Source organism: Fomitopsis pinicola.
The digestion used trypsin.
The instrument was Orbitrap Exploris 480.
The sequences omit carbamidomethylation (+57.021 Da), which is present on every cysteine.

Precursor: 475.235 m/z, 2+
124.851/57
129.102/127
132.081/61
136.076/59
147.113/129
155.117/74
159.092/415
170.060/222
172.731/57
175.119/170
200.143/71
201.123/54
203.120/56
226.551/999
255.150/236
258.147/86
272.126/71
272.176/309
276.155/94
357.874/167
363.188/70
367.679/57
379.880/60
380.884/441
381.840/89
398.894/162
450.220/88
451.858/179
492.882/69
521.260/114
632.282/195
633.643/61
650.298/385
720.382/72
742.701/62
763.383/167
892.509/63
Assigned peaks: {"y1 +K": 147.113, "y2 +E": 276.155, "y3 +S": 363.188, "y4 +S": 450.220, "y5 +A": 521.260, "y6 +E": 650.298, "y7 +I": 763.383, "y1-H2O": 129.102, "y2-H2O": 258.147, "y6-H2O": 632.282, "a2": 272.176, "immonium W": 159.092}
Call: WIEASSEK
Posterior probability: 0.99
Mods: none
Bond coverage: 7 of 7
Protein match: Cytochrome P450 (FOMPIDRAFT_1054988, S8EY90)
Location: 476-483
Precursor neutral mass: 948.455 Da
Stretches of unproven order: none